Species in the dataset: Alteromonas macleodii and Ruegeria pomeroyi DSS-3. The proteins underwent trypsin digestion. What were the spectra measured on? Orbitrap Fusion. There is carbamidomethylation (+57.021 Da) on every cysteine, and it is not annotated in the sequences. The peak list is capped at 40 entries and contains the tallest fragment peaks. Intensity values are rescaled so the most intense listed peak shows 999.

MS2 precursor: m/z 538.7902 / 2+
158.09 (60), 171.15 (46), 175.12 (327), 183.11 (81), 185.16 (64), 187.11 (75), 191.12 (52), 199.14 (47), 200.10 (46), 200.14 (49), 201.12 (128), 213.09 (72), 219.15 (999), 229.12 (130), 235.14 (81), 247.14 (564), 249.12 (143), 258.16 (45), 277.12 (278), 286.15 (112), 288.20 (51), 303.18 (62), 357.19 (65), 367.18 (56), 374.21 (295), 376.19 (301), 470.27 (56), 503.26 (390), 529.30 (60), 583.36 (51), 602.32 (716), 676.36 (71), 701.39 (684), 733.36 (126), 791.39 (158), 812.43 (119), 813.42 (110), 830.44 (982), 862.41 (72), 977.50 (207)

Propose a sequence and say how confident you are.
* VFEVVEAQR (prob. 0.99)

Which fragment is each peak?
219.15 is a2+; 830.44 is y7+; 602.32 is y5+; 701.39 is y6+; 247.14 is b2+; 503.26 is y4+; 175.12 is y1+; 376.19 is b3+; 374.21 is y3+; 277.12 is internal FE; 977.50 is y8+; 249.12 is internal FE-CO; 229.12 is internal EV; 201.12 is internal EV-CO; 812.43 is y7-H2O+; 286.15 is y2-NH3+; 813.42 is y7-NH3+; 357.19 is y3-NH3+; 303.18 is y2+; 158.09 is y1-NH3+; 199.14 is internal VV; 171.15 is internal VV-CO; 200.10 is internal AQ

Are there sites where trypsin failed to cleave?
Missed cleavages: none.

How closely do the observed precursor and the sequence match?
The theoretical value, m/z 538.7904, yields a relative error of -0.3 ppm.

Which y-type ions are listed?
y1, y2, y3, y4, y5, y6, y7 and y8.